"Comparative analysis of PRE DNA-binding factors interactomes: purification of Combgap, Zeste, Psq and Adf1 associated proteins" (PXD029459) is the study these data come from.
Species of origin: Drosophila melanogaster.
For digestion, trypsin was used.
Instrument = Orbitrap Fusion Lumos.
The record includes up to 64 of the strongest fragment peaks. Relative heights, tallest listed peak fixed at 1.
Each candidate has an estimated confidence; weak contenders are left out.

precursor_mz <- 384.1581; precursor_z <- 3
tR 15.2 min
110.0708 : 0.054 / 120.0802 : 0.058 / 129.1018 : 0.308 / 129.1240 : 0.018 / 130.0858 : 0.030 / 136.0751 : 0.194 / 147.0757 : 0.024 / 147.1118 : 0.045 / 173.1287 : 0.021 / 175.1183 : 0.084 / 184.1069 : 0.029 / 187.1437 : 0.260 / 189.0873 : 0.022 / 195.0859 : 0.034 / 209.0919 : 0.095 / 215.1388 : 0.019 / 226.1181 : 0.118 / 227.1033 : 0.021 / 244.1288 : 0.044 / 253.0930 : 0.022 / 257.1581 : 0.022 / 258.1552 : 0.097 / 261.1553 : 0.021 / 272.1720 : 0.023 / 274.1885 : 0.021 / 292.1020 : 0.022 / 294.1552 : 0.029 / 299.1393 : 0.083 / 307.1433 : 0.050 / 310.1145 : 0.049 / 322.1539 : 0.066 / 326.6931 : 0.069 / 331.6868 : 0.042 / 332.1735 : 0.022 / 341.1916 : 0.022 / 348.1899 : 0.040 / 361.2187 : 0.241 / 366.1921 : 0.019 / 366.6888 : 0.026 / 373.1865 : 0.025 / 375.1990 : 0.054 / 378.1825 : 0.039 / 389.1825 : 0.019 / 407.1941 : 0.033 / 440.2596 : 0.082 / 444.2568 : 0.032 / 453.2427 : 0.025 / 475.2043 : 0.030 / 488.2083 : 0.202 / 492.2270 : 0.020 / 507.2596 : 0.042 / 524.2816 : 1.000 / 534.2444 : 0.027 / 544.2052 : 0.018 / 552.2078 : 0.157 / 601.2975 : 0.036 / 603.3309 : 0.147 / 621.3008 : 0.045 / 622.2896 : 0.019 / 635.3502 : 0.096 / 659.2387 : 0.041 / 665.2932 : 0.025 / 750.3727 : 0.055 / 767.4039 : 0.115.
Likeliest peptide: GDHFSDNAC(cam)K
Estimated confidence: fairly high
Modifications: carbamidomethylation on C9
Formula: C46H67N15O18S
Calculated monoisotopic mass: 1149.4509 Da
Precursor mass error: +1.3 ppm
Cleavages seen: 6 of 9
Observed mass: 1149.452 Da
Fragment annotation:
| m/z | ion |
|---|---|
| 110.0708 | imm H |
| 120.0802 | imm F |
| 129.1018 | y1-H2O |
| 130.0858 | y1-NH3 |
| 147.1118 | y1 |
| 292.1020 | b3-H2O |
| 307.1433 | y2 |
| 310.1145 | b3 |
| 378.1825 | y3 |
| 475.2043 | y4-NH3 |
| 492.2270 | y4 |
| 544.2052 | b5 |
| 659.2387 | b6 |